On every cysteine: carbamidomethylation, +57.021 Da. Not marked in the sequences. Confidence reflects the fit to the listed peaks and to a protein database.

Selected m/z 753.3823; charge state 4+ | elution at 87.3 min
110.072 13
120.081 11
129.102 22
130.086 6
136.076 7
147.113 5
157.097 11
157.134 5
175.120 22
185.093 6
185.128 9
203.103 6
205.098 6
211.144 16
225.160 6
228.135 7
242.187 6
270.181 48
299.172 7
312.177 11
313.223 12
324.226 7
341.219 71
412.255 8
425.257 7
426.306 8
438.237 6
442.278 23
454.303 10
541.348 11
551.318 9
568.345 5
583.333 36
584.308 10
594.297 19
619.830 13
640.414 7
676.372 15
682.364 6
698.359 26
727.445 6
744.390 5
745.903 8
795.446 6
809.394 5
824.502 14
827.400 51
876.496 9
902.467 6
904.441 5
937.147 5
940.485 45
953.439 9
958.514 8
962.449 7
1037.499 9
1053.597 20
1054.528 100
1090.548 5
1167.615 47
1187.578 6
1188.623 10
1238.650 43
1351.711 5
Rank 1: TTLEYRPVIDHTLDEKDCPSVVPAVR (prob. 90%)
Modified residues: only the fixed ones | Chemical formula: C131H212N36O43S | Calculated monoisotopic mass: 3009.5230 Da | Mass error: -7.6 ppm | Share of listed intensity explained: 14% | Bonds covered: 8 of 25 | Protein match: succinate dehydrogenase (DPMN_021450, A0A9D4NM66) | Location: 229-254 | Precursor neutral mass: 3009.500 Da | Order not shown by the fragments: L3-D10, H11-C18, P23-V25
Fragment assignments:
y4: 442.278
y1: 175.120
y8: 824.502
immonium H: 110.072
y5: 541.348
b10: 1188.623
y6: 640.414
y4-NH3: 425.257
immonium Y: 136.076
y7: 727.445
b2-H2O: 185.093
b2: 203.103

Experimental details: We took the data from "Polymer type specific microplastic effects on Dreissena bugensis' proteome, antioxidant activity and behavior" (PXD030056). Species sampled: Dreissena rostriformis bugensis. Recorded for this sample: material: digestive gland. Peptides were generated by digestion with trypsin. Spectra from Q Exactive HF-X.